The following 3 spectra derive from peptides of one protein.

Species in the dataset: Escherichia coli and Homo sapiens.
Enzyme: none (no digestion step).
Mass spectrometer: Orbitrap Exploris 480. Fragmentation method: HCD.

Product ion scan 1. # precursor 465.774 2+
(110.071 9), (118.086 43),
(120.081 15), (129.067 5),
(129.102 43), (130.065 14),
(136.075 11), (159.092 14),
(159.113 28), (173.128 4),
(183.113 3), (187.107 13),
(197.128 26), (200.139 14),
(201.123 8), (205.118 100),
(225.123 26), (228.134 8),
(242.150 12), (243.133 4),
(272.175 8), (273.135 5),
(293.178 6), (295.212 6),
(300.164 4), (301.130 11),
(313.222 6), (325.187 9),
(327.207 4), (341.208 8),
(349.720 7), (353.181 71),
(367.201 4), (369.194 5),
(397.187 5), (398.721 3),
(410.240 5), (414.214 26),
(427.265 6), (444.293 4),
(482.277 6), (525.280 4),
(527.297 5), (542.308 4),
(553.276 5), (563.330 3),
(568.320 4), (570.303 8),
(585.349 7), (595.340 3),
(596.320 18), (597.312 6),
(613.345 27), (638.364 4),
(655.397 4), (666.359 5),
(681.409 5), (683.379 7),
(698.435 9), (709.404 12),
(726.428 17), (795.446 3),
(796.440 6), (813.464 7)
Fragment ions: 118.086 -> y1, 205.118 -> y2, 200.139 -> b2, 313.222 -> b3, 427.265 -> b4, 613.345 -> b5, 726.428 -> b6, 813.464 -> b7, 187.107 -> y2-H2O, 183.113 -> b2-NH3, 295.212 -> b3-H2O, 410.240 -> b4-NH3, 595.340 -> b5-H2O, 596.320 -> b5-NH3, 709.404 -> b6-NH3, 795.446 -> b7-H2O, 796.440 -> b7-NH3, 398.721 -> b7-NH3 2+, 585.349 -> a5, 698.435 -> a6, 414.214 -> int(LNW), 527.297 -> int(LNWL), 542.308 -> int(KLNW), 159.092 -> immonium W
Candidate peptides:
* AKLNWLSV, probability 0.99

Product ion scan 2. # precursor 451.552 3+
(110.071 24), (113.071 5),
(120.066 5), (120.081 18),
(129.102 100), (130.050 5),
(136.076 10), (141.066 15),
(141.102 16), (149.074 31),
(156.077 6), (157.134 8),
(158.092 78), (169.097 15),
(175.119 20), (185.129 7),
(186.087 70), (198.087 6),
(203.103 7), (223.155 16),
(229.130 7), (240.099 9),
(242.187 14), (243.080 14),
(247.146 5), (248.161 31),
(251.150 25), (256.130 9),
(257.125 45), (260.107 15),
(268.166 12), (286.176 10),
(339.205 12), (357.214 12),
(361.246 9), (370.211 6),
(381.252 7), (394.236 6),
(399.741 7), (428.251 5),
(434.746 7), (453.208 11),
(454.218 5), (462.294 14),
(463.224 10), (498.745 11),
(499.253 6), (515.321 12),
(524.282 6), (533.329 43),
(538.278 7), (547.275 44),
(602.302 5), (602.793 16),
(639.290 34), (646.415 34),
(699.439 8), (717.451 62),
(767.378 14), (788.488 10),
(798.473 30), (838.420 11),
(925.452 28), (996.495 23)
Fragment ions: 175.119 -> y1, 453.208 -> y3, 639.290 -> y4, 767.378 -> y5, 838.420 -> y6, 925.452 -> y7, 463.224 -> y7 2+, 996.495 -> y8, 498.745 -> y8 2+, 547.275 -> y9 2+, 260.107 -> b2, 158.092 -> y1-NH3, 454.218 -> y7-H2O 2+, 602.302 -> y10-H2O 2+, 602.793 -> y10-NH3 2+, 243.080 -> b2-NH3, 256.130 -> int(PAS), 136.076 -> immonium Y
Candidate peptides:
* MQPASAKWYDR, probability 0.99

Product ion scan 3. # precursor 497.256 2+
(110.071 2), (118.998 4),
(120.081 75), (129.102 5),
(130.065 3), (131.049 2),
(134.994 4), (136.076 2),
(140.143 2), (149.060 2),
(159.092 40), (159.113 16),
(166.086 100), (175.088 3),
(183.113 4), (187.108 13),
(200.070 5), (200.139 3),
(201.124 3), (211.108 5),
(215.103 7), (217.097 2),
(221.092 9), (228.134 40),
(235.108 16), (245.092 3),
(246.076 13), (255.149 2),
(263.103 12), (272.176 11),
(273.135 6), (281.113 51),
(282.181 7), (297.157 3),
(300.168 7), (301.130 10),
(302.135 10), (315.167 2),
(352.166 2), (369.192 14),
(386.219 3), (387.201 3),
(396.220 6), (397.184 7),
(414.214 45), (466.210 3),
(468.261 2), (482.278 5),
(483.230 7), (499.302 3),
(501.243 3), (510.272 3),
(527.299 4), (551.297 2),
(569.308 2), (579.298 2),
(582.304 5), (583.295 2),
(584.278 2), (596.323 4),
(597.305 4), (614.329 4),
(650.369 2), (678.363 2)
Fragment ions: 166.086 -> y1, 281.113 -> y2, 228.134 -> b2, 414.214 -> b3, 527.299 -> b4, 614.329 -> b5, 263.103 -> y2-H2O, 211.108 -> b2-NH3, 397.184 -> b3-NH3, 510.272 -> b4-NH3, 596.323 -> b5-H2O, 597.305 -> b5-NH3, 200.139 -> a2, 386.219 -> a3, 499.302 -> a4, 159.113 -> int(SV-CO), 183.113 -> int(LS-H2O), 187.108 -> int(SV), 201.124 -> int(LS), 215.103 -> int(VD), 272.176 -> int(WL-CO), 273.135 -> int(NW-CO), 300.168 -> int(WL), 301.130 -> int(NW), 302.135 -> int(SVD), 369.192 -> int(WLS-H2O), 387.201 -> int(WLS), 501.243 -> int(NWLS), 120.081 -> immonium F, 159.092 -> immonium W
Candidate peptides:
* LNWLSVDF, probability 0.99

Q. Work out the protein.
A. Prostaglandin E synthase 3 (PTGES3, Q15185, Homo sapiens).

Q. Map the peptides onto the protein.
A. MQPASAKWYDR (1-11), AKLNWLSV (94-101), LNWLSVDF (96-103).

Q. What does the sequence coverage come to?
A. 21 of 160 amino acid residues (13%).